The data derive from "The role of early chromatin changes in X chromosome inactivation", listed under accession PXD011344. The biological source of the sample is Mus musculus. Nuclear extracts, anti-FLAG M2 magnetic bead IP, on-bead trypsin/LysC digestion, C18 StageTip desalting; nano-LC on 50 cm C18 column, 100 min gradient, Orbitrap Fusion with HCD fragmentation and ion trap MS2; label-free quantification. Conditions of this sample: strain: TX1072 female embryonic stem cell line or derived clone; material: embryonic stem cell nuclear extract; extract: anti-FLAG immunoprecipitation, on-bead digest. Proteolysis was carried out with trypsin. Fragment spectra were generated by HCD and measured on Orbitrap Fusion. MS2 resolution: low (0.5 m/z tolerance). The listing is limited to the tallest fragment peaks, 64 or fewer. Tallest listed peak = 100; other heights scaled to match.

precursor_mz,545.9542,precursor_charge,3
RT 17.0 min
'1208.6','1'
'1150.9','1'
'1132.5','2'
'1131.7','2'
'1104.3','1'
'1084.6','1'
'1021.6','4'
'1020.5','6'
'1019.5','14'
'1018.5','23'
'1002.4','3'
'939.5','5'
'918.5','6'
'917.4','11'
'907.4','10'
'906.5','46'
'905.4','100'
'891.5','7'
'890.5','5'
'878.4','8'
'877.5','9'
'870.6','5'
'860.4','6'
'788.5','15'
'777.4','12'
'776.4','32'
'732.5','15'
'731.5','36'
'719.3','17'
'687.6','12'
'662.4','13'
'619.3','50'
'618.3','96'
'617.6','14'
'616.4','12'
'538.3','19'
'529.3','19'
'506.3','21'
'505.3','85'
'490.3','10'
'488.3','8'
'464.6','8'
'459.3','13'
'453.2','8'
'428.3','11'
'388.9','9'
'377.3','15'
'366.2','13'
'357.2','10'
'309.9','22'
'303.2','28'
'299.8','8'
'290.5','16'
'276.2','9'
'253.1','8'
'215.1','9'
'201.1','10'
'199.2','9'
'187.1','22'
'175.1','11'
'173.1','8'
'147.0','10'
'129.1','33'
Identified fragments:
- 905.4: b9
- 618.3: y5
- 505.3: y4
- 619.3: y5+i
- 906.5: b9+i
- 731.5: y6
- 129.1: a1 or y1-18
- 776.4: b8
- 303.2: y2
- 1018.5: b10
- 309.9: y5(2+)
- 506.3: y4+i
- 529.3: b5
- 719.3: b7
- 732.5: y6+i
- 1019.5: b10+i
- 366.2: y6(2+)
- 459.3: y8(2+)
- 616.4: b6
- 777.4: b8+i
- 428.3: b4
- 917.4: y8
- 147.0: y1
- 357.2: b3
- 388.9: b8(2+)
- 253.1: y4(2+)
- 453.2: b9(2+)
- 918.5: y8+i
- 860.4: y7
- 1002.4: y9-18
- 1131.7: b11
- 1208.6: y11
Ranked matches: {"RSLATSCGEILSDRK": "firm"}
Mods: none | Formula: C66H118N22O24S | Calculated monoisotopic mass: 1634.8410 Da | Mass error: -0.1 ppm | Share of listed intensity explained: 74% | Measured neutral mass: 1634.841 Da | Residues the ladder does not order: R1-L3, S12-D13